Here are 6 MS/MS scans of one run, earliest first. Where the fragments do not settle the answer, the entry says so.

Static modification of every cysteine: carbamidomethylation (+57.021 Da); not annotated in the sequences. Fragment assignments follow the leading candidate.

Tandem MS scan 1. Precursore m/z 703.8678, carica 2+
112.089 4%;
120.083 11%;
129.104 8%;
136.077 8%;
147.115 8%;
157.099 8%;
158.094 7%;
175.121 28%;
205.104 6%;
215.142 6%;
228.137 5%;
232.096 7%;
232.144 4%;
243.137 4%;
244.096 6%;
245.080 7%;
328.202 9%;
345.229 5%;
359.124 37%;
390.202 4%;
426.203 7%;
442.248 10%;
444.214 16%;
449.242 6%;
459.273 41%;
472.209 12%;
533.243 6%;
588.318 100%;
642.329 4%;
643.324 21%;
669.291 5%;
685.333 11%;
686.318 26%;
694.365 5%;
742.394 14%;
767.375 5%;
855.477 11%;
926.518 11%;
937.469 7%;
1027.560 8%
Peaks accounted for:
- y1, 147.115
- y5, 449.242
- y7, 643.324
- y8, 742.394
- y9, 855.477
- y10, 926.518
- y11, 1027.560
- b3, 232.096
- y1-H2O, 129.104
- b6-H2O, 533.243
- p-H2O^2, 694.365
- imm. F, 120.083
Peptide: SGSFTALVGHTGSGK via the M+1 peak, 0.99
Cleavages seen: 8 of 14 | Residues the ladder does not order: S1-S3, G9-H10, T11-G14

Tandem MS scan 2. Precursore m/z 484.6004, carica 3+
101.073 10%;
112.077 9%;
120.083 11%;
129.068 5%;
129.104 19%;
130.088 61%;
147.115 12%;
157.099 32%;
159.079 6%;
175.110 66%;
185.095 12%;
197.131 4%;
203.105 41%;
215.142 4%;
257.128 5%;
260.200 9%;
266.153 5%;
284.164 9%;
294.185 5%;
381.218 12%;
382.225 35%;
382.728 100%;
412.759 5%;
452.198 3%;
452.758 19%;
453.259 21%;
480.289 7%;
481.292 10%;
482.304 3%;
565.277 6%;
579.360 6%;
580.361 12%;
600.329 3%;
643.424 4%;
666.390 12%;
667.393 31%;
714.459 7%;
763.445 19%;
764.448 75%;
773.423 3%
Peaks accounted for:
- y1, 147.115
- y2, 260.200
- y7, 773.423
- y11^2, 600.329
- b4, 452.198
- b5, 565.277
- y1-H2O, 129.104
- y1-NH3, 130.088
- imm. Q, 101.073
Peptide: HNAEILAEANQLK via the M+1 peak, 0.60

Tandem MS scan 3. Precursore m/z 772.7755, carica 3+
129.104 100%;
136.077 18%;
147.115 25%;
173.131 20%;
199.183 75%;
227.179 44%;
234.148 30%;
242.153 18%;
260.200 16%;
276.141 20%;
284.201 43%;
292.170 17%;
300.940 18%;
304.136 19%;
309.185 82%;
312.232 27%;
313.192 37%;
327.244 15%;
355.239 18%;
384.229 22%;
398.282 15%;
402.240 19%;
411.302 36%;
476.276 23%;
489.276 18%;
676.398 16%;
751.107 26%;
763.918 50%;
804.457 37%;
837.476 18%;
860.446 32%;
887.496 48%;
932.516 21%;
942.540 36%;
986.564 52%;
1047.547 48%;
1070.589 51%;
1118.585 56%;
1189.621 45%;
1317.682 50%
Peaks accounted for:
- y1, 147.115
- y2, 234.148
- y8, 860.446
- y10, 1070.589
- b3, 304.136
- a2, 129.104
- a3, 276.141
- imm. Y, 136.077
Peptide: GVM(ox)KPIPTLYKPLPSVDIDSK via the M+2 peak, 0.85
Cleavages seen: 5 of 20 | Residues the ladder does not order: G1-M3, K4-K11, P12-L13, P14-D19

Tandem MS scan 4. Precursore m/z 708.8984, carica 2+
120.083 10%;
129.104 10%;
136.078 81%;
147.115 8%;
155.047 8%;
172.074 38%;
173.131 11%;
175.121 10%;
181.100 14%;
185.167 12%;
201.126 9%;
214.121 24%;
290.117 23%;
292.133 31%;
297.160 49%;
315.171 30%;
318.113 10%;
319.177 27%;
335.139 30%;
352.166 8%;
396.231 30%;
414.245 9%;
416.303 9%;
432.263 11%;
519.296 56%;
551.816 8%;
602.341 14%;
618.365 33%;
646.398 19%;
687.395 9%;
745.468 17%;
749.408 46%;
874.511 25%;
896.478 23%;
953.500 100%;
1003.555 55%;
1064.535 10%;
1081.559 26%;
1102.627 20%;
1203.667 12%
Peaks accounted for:
- y1, 147.115
- y3, 416.303
- y5, 646.398
- y6, 745.468
- y7, 874.511
- y8, 1003.555
- y9, 1102.627
- y9^2, 551.816
- y10, 1203.667
- y10^2, 602.341
- b2, 214.121
- b3, 315.171
- b4, 414.245
- y1-H2O, 129.104
- b3-H2O, 297.160
- b4-H2O, 396.231
Peptide: (carb)-GLTVEEVTELRK, 0.75

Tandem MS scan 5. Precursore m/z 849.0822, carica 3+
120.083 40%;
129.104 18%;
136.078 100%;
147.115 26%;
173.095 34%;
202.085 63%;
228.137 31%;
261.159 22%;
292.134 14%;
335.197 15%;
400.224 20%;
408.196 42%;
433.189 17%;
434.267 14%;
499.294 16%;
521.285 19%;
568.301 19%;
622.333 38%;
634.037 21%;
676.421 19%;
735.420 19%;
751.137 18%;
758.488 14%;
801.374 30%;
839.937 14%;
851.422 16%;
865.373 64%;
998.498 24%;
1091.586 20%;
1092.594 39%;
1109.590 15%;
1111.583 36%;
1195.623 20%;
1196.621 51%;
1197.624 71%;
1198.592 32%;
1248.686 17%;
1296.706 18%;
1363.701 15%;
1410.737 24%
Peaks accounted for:
- y1, 147.115
- y7, 865.373
- y7^2, 433.189
- b8, 851.422
- b9, 998.498
- b10, 1111.583
- b15^2, 839.937
- y1-H2O, 129.104
- y7-CH4SO, 801.374
- internal YAG, 292.134
- imm. F, 120.083
- imm. Y, 136.078
Peptide: FLHPNGNAFIYAGYLPEEDTM(ox)K via the M+2 peak, 0.85
Cleavages seen: 5 of 21 | Residues the ladder does not order: F1-A8, Y11-L15, P16-M21

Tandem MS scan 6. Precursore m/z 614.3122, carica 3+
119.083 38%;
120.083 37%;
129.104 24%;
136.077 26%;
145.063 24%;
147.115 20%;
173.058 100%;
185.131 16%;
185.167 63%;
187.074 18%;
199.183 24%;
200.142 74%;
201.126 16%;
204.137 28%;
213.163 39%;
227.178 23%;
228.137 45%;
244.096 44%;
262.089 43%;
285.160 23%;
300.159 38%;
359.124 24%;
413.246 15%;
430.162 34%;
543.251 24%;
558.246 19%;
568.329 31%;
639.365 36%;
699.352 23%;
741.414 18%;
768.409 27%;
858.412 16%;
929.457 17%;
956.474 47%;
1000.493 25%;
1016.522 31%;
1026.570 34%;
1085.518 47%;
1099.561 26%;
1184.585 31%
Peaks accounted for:
- y1, 147.115
- y2, 204.137
- y6, 568.329
- y7, 639.365
- y8, 768.409
- y10, 956.474
- y11, 1085.518
- y12, 1184.585
- b2, 173.058
- b3, 244.096
- b4, 359.124
- b5, 430.162
- b6, 543.251
- y1-H2O, 129.104
- a2, 145.063
- internal AI, 185.131
- internal IV-CO, 185.167
- internal AD, 187.074
- internal II-CO, 199.183
- internal IV, 213.163
- internal II, 227.178
- internal DAI, 300.159
- internal DAII, 413.246
Peptide: DGADAIIVEGMEAGGHIGK via the M+1 peak, 0.99
Cleavages seen: 13 of 18 | Residues the ladder does not order: D1-G2, G10-M11, G14-I17

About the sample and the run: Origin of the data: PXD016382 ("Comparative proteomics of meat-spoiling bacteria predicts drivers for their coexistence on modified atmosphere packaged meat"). Sample conditions: material: bacterial cells; medium: meat simulation medium; time: exponential growth phase. Proteins were proteolysed with trypsin. Peptides were fragmented with HCD and the spectra were recorded on Q Exactive HF-X.